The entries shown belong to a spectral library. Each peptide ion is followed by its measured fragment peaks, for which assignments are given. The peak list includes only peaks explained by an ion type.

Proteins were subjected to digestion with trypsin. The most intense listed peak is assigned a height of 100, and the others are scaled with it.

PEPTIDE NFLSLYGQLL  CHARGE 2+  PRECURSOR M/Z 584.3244
Peak: 101.0704 / 26 Q immonium
Peak: 120.0805 / 96 F immonium
Peak: 132.1016 / 71 y1+
Peak: 136.0755 / 63 Y immonium
Peak: 173.1281 / 13 int(LS-CO)
Peak: 186.0876 / 50 int(GQ)
Peak: 201.1227 / 14 int(LS)
Peak: 234.1239 / 100 a2+
Peak: 242.1498 / 10 int(QL)
Peak: 245.1829 / 79 y2+
Peak: 262.1186 / 63 b2+
Peak: 277.1547 / 7 int(LY)
Peak: 299.1723 / 18 int(GQL)
Peak: 349.1512 / 45 int(YGQ)
Peak: 355.2332 / 7 y3-H2O+
Peak: 375.2025 / 67 b3+
Peak: 413.2407 / 9 y4-NH3+
Peak: 434.2402 / 7 a4+
Peak: 444.2241 / 63 b4-H2O+
Peak: 462.2341 / 52 b4+
Peak: 477.2686 / 6 int(LSLY)
Peak: 547.3256 / 13 a5+
Peak: 557.3068 / 54 b5-H2O+
Peak: 575.3198 / 30 b5+
Peak: 593.3273 / 7 y5+
Peak: 720.3631 / 19 b6-H2O+
Peak: 738.3848 / 37 b6+
Peak: 905.4485 / 19 b8-H2O+
Peak: 923.4629 / 18 b8+
Reliability: 0.99